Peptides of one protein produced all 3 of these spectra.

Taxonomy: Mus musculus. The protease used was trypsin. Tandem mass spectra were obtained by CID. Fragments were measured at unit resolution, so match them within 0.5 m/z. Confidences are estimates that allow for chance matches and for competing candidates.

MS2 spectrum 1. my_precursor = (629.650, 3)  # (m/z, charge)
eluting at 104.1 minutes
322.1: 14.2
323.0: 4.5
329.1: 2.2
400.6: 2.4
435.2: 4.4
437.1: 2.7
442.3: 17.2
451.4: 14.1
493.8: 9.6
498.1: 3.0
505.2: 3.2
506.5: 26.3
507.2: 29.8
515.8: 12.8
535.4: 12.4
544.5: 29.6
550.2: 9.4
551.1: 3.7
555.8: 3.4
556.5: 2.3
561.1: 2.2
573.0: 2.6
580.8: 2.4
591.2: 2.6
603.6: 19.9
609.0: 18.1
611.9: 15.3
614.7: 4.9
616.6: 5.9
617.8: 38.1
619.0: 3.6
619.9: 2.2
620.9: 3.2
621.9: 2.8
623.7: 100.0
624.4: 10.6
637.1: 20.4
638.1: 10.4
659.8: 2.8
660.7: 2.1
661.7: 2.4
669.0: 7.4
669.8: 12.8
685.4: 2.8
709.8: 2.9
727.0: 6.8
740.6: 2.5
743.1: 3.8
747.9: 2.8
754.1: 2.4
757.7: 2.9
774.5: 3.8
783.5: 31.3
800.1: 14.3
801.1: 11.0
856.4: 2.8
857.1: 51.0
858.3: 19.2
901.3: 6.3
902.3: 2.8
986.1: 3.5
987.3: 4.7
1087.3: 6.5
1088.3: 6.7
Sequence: [+229.1629]-VIGEDGTEGYSDLFR (0.99)
Annotation: y2 (322.1) | y3 (435.2) | y4 (550.2) | y5 (637.1) | y7 (857.1) | y8^2+ (493.8) | b1 (329.1) | b7 (901.3) | b7^2+ (451.4) | b8^2+ (515.8) | b11^2+ (669.8) | b13^2+ (783.5) | b8-H2O^2+ (506.5) | b2 or b7-H2O^2+ (442.3) | y9^2+ or b9^2+ (544.5) | y6 or b6 (800.1) | p-H2O^3+ (623.7) | y4 isotope (551.1) | y5 isotope (638.1) | y7 isotope (858.3) | b7 isotope (902.3)

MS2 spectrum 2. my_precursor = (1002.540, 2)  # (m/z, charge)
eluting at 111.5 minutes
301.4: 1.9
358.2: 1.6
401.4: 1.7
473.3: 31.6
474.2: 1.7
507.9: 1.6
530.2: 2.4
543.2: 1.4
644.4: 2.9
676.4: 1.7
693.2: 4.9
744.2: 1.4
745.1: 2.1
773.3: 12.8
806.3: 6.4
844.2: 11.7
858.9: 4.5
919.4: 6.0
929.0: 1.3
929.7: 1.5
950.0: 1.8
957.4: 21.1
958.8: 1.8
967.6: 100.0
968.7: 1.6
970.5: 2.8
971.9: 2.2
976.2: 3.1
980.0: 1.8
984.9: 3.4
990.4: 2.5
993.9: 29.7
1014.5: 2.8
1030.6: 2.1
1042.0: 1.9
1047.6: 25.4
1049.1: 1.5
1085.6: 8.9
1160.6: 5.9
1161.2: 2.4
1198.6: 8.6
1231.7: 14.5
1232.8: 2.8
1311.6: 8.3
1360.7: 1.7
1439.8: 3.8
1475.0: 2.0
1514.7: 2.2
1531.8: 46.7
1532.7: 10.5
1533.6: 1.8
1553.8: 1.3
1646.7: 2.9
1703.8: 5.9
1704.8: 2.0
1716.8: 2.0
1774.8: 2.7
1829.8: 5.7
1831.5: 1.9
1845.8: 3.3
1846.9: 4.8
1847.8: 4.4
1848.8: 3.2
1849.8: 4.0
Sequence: [+229.1629]-AGDGNEAIGALIQNYIR (0.99)
Annotation: y5 (693.2) | y6 (806.3) | y7 (919.4) | y8 (990.4) | y9 (1047.6) | y10 (1160.6) | y11 (1231.7) | y13 (1475.0) | y14 (1531.8) | y15 (1646.7) | y16 (1703.8) | b3 (473.3) | b4 (530.2) | b5 (644.4) | b6 (773.3) | b7 (844.2) | b8 (957.4) | b9 (1014.5) | b10 (1085.6) | b11 (1198.6) | b12 (1311.6) | b13 (1439.8) | b14 (1553.8) | b15 (1716.8) | b16 (1829.8) | y9-NH3 (1030.6) | y14-NH3 (1514.7) | b3 isotope (474.2) | y11 isotope (1232.8) | y14 isotope (1532.7) | y16 isotope (1704.8)

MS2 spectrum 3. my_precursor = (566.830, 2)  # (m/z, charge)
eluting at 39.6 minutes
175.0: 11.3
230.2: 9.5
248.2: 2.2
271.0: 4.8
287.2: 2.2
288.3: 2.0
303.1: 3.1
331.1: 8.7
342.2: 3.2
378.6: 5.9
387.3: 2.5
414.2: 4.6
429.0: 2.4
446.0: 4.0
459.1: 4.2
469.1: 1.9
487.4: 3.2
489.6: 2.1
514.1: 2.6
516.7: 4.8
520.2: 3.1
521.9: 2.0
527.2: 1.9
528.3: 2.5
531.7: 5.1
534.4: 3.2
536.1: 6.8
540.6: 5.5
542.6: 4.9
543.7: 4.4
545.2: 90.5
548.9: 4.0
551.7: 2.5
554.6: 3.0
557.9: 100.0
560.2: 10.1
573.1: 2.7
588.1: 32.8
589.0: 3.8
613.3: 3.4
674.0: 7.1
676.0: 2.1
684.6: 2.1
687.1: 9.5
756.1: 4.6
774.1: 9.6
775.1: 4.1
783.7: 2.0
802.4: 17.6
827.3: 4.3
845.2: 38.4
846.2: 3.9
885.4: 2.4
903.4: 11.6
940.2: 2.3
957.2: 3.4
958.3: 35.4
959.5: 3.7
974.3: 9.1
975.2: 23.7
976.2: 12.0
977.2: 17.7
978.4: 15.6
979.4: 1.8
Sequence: [+229.1629]-TQEVSALR (0.99)
Annotation: y1 (175.0) | y4 (446.0) | y5 (545.2) | y6 (674.0) | y7 (802.4) | b1 (331.1) | b2 (459.1) | b3 (588.1) | b4 (687.1) | b5 (774.1) | b6 (845.2) | b7 (958.3) | y2-NH3 (271.0) | y4-NH3 (429.0) | y5-H2O (527.2) | b5-H2O (756.1) | b6-H2O (827.3) | a1 (303.1) | a3 (560.2) | p-H2O^2+ (557.9) | b3 isotope (589.0) | b5 isotope (775.1) | b6 isotope (846.2)

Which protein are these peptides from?
Kinesin-like protein KIF21B (Kif21b, Q9QXL1).